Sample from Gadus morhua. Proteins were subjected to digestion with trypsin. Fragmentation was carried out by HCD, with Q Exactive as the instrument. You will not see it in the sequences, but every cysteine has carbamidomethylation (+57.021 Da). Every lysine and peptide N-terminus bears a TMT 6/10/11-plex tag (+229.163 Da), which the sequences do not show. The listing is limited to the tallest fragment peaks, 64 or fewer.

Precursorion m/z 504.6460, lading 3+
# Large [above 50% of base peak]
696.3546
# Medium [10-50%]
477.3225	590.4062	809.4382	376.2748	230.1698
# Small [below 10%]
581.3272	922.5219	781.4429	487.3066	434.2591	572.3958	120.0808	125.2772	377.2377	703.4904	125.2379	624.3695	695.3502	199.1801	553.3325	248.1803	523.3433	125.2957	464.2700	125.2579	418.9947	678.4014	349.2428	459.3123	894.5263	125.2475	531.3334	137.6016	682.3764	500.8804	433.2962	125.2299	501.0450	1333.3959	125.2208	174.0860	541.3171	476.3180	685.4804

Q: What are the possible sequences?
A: FGFDIILTK - firm

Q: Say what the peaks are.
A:
| m/z | ion |
|---|---|
| 120.0808 | F immonium |
| 230.1698 | whole tag |
| 349.2428 | a1 |
| 376.2748 | y1 |
| 377.2377 | b1 |
| 434.2591 | b2 |
| 459.3123 | y2-H2O |
| 477.3225 | y2 |
| 553.3325 | a3 |
| 572.3958 | y3-H2O |
| 581.3272 | b3 |
| 590.4062 | y3 |
| 685.4804 | y4-H2O |
| 696.3546 | b4 |
| 703.4904 | y4 |
| 781.4429 | a5 |
| 809.4382 | b5 |
| 894.5263 | a6 |
| 922.5219 | b6 |

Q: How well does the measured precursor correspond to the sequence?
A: From the calculated m/z, 504.6461, an error of -0.2 ppm follows.

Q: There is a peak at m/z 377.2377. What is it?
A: The ion observed at m/z 377.2377 is b1. It represents the first residue (F), charge 1+.

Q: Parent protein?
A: phosphoethanolamine N-methyltransferase (A0A8C5AUM0), residues 227 to 235 (not unique: other genes encoding it, 4).

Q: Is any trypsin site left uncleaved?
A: No.